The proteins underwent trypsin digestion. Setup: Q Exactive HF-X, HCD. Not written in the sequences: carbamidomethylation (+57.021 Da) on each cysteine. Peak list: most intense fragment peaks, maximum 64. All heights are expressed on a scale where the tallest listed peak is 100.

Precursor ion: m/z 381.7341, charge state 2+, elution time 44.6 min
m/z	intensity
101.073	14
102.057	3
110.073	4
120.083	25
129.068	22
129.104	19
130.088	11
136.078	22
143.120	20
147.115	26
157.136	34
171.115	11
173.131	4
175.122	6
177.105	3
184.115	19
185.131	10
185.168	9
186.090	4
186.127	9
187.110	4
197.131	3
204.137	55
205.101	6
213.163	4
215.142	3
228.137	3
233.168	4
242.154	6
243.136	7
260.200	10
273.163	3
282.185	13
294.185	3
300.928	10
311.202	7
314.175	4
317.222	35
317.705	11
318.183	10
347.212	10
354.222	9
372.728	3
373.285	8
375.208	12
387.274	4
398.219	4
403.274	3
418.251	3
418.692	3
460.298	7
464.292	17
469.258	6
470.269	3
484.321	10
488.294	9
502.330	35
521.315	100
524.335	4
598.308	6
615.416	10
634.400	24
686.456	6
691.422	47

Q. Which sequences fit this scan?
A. AGLGFIGK
Estimated confidence: secure

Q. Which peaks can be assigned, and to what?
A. 521.32 y5; 204.14 y2; 691.42 y7; 317.22 y3; 147.12 y1; 120.08 imm F; 634.40 y6; 129.07 b2; 143.12 int. GL-CO; 129.10 y1-H2O; 464.29 y4; 101.07 a2; 375.21 int. GLGF; 130.09 y1-NH3; 171.12 int. GL; 317.71 y6++; 318.18 int. LGF; 186.13 y2-H2O; 205.10 int. GF; 242.15 b3; 187.11 y2-NH3; 372.73 prec-H2O++; 228.14 int. GLG; 177.11 int. GF-CO

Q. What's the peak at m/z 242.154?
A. The m/z 242.154 peak is b3, meaning the first 3 residues (AGL), charge 1+.